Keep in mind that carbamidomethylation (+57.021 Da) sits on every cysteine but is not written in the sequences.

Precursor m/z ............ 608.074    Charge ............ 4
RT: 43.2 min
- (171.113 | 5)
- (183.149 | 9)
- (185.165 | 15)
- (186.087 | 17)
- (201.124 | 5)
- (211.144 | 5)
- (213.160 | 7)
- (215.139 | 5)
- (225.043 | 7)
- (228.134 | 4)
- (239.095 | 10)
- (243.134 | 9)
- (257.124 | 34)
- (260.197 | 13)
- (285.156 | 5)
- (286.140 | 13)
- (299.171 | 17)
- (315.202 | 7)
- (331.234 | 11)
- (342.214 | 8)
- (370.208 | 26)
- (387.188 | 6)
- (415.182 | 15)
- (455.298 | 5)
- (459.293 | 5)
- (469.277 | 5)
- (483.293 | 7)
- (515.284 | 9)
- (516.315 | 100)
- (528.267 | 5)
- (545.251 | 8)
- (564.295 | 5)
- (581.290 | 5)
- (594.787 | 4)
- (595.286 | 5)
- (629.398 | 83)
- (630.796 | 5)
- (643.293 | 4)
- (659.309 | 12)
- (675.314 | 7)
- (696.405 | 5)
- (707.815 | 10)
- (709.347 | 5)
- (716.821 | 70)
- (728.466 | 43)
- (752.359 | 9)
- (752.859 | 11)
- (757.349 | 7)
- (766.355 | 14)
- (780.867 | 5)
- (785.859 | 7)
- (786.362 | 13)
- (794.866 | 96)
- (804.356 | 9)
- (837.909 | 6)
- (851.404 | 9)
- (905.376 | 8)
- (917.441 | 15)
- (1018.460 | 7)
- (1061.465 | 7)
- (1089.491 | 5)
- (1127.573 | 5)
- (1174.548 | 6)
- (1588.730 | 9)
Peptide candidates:
1. GDLEIDAHHTVEDVGIVLGQAIK	99%
Mods: none
Chemical formula: C106H173N29O36
Calculated monoisotopic mass: 2428.2598 Da
Intensity explained: 78%
Backbone bonds with an ion: 16 of 22
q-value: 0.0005
Protein's organism: Acetivibrio thermocellus
Neutral mass: 2428.267 Da
Interpreted peaks:
int(GI) 171.11
int(IV-CO) 185.17
int(GQ) 186.09
int(TV) 201.12
int(IV) 213.16
int(LE-CO) 215.14
int(LE) 243.13
int(GQA) 257.12
y2 260.20
b3 286.14
int(LGQ) 299.17
y6++ 315.20
y3 331.23
int(LGQA) 370.21
a4 387.19
b4 415.18
y4 459.29
y5 516.32
b5 528.27
b10++ 545.25
b11++ 594.79
b11++ 13C 595.29
y6 629.40
b6 643.29
b12++ 659.31
b13-H2O++ 707.82
b13++ 716.82
y7 728.47
b14-H2O++ 757.35
b14++ 766.36
b15-H2O++ 785.86
b15-H2O++ 13C 786.36
b15++ 794.87
b10 1089.49
b15 1588.73

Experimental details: Digestion protease: trypsin. For these measurements the instrument was Q Exactive and fragmentation was done by HCD.